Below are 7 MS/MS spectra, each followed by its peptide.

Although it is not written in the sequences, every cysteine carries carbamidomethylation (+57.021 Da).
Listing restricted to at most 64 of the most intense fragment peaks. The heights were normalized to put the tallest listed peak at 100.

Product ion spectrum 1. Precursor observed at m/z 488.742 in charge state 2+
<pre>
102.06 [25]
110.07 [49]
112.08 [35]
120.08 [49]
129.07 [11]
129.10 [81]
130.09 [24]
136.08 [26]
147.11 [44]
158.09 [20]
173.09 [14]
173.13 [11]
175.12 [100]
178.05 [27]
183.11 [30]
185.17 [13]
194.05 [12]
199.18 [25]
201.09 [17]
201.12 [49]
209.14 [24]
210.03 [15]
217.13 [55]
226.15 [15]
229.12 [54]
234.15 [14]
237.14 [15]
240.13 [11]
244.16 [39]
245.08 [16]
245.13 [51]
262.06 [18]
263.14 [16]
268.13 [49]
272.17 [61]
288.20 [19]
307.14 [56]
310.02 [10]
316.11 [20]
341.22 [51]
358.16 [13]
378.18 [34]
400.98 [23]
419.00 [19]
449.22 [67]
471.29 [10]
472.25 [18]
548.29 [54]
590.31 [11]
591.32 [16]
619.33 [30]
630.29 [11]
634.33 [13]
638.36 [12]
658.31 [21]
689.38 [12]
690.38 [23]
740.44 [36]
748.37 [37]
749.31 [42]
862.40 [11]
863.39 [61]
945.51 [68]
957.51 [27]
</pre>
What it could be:
#1 LDEAVAACK: 99%
Cleavages seen: 8 of 8 | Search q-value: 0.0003
Peak labels: y1-H2O+ 129.10, y4+ 449.22, y8+ 863.39, y2+ 307.14, b2+ 229.12, y5+ 548.29, a2+ 201.12, y1+ 147.11, y7+ 748.37, y3+ 378.18, y6+ 619.33, immonium E 102.06, y1-NH3+ 130.09, int. DEA 316.11, b3+ 358.16

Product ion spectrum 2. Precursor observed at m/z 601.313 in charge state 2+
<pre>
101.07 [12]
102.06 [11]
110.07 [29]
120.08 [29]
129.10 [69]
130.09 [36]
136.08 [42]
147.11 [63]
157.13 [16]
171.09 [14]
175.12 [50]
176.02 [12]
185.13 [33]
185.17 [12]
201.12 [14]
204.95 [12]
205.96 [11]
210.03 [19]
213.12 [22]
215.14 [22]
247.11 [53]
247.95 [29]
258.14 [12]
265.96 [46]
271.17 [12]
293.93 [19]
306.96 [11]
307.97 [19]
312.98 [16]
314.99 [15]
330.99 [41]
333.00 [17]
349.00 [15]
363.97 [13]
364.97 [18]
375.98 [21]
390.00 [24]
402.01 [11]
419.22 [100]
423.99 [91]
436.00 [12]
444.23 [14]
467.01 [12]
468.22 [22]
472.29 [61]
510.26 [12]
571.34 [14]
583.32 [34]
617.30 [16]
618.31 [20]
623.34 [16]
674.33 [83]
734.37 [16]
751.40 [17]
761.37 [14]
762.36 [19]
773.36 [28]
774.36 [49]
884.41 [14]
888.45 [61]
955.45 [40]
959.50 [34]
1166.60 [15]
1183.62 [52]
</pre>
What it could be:
#1 ELAHQLSFEK: 99%
Cleavages seen: 6 of 9 | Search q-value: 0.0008
Peak labels: y1-H2O+ 129.10, y1+ 147.11, y7+ 888.45, y1-NH3+ 130.09, y8+ 959.50, immonium F 120.08, immonium H 110.07, a2+ 215.14, y6+ 751.40, y6-NH3+ 734.37, y5+ 623.34, y4+ 510.26, y2-H2O+ 258.14, immonium Q 101.07, a1+ 102.06

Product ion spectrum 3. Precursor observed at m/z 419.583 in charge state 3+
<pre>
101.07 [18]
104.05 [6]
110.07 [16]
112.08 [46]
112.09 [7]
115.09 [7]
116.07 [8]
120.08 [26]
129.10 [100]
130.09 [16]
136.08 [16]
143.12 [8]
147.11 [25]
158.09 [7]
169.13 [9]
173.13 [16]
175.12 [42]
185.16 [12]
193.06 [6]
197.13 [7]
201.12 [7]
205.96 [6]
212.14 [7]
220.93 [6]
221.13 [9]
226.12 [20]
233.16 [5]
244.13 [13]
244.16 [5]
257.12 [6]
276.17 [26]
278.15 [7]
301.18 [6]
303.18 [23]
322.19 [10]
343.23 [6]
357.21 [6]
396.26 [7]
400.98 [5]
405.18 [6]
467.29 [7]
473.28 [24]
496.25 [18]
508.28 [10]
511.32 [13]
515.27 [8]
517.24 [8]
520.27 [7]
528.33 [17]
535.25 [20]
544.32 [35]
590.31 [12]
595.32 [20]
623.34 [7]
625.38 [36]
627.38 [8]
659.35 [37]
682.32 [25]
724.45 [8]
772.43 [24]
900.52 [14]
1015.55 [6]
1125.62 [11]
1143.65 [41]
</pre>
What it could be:
#1 IKDKIDAGIQR: 99%
Cleavages seen: 9 of 10 | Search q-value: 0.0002
Peak labels: y1+ 175.12, y10+ 1143.65, y6+ 659.35, y5+ 544.32, y7+ 772.43, y4+ 473.28, y2+ 303.18, immonium Q 101.07, y9++ 508.28, b4-H2O+ 467.29, immonium R-NH3 112.09, y1-NH3+ 158.09, y9+ 1015.55, b3+ 357.21

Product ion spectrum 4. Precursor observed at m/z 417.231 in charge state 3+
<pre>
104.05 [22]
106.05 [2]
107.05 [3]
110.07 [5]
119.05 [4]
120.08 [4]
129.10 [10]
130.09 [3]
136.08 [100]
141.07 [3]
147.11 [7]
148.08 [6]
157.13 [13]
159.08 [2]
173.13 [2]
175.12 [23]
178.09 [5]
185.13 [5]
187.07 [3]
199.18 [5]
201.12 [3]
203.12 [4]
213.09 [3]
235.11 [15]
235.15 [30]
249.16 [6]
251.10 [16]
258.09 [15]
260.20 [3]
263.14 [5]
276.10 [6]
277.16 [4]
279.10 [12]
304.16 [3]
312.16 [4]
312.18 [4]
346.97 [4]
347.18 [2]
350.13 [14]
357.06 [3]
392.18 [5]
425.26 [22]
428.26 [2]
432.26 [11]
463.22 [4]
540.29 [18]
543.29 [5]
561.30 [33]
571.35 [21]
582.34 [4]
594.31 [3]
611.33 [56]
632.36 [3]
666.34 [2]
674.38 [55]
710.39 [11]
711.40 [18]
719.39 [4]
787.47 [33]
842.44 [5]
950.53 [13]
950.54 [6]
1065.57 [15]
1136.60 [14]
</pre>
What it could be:
#1 LADYLIEKER: 99%
Cleavages seen: 9 of 9 | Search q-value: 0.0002
Peak labels: immonium Y 136.08, y5+ 674.38, y6+ 787.47, y4+ 561.30, y1+ 175.12, int. DY-CO 251.10, y8+ 1065.57, int. ADY 350.13, y9+ 1136.60, a2+ 157.13, y7+ 950.53, int. DY 279.10, y3+ 432.26, int. YL-CO 249.16, int. DYL 392.18, y4-H2O+ 543.29, b2+ 185.13, int. YL 277.16, b4+ 463.22, y2+ 304.16, int. AD 187.07, int. AD-CO 159.08

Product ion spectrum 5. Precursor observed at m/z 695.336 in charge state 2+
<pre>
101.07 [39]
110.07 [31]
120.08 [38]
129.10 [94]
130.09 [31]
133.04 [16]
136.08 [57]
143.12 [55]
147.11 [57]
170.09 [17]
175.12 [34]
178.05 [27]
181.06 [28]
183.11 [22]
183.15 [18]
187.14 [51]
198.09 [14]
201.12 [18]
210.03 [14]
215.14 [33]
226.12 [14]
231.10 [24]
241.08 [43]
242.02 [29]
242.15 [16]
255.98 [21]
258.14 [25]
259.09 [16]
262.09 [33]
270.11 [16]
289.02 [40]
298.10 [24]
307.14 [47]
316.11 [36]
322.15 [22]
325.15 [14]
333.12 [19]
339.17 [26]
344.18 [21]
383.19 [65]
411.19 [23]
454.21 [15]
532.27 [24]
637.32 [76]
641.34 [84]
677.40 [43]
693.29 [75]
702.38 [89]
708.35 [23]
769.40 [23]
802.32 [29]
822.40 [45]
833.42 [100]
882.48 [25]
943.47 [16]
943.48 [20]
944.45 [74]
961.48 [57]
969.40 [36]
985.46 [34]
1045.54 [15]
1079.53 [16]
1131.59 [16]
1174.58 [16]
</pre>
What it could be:
#1 EEGIQMGLNEAAK: 99%
Cleavages seen: 7 of 12 | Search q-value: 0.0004
Peak labels: y8+ 833.42, y1-H2O+ 129.10, y7+ 702.38, y9-NH3+ 944.45, y1+ 147.11, y9+ 961.48, b2-H2O+ 241.08, immonium Q 101.07, b3+ 316.11, y1-NH3+ 130.09, y5+ 532.27, a2+ 231.10, b3-H2O+ 298.10, b4-H2O+ 411.19, y2-NH3+ 201.12, y9-H2O+ 943.47, y11+ 1131.59, b2+ 259.09

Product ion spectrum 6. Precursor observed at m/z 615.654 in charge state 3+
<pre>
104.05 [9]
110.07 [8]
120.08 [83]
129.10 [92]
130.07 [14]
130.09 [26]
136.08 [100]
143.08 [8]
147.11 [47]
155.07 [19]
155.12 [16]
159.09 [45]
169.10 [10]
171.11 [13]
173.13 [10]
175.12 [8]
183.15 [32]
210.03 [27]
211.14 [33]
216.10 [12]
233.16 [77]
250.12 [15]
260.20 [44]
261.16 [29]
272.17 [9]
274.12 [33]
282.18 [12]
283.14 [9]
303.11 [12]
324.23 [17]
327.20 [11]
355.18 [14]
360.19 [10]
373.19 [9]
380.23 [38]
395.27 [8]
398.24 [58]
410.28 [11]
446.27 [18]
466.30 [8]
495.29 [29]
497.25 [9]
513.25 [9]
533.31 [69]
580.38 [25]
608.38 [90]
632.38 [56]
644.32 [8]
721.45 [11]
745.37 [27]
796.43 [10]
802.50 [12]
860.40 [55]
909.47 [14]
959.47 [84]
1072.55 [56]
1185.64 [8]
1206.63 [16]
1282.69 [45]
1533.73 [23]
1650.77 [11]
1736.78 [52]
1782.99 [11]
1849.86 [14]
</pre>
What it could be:
#1 FIMGNPLIVDTFHANR: 99%
Cleavages seen: 11 of 15 | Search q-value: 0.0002
Peak labels: y8+ 959.47, immonium F 120.08, a2+ 233.16, y9+ 1072.55, y7+ 860.40, y11+ 1282.69, b2+ 261.16, y6+ 745.37, int. PLI 324.23, int. MGN 303.11, y3+ 360.19, y4+ 497.25, immonium M 104.05, y6++ 373.19, y10+ 1185.64, y5+ 644.32, y1+ 175.12, immonium H 110.07

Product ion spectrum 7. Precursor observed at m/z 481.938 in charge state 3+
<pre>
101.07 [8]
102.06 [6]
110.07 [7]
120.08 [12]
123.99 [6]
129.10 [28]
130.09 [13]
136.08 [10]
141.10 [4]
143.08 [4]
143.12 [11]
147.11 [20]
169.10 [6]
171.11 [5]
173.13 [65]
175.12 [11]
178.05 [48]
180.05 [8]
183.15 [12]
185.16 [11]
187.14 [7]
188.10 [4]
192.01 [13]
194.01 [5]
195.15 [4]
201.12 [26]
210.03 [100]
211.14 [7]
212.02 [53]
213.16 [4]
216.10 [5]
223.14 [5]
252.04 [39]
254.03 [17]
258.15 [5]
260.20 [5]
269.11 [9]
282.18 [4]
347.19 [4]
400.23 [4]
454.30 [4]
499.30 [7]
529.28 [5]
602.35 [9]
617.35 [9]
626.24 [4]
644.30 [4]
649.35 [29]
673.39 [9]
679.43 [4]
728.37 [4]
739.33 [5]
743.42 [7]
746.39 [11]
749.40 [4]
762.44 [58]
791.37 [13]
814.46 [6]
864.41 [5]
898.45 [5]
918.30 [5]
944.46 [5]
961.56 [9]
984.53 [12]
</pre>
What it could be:
#1 M[Oxidation]RKPELAAAIAEK: 90%
Cleavages seen: 5 of 12 | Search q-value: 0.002
Peak labels: b12++ 649.35, y1-H2O+ 129.10, y1+ 147.11, y1-NH3+ 130.09, b9+ 984.53, y7+ 673.39, y6+ 602.35, immonium E 102.06, y2-H2O+ 258.15, y3+ 347.19

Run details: Protein digestion was performed with trypsin. Peaks come from MaxQuant's processed lists, in which most multiply charged fragments are given as 1+.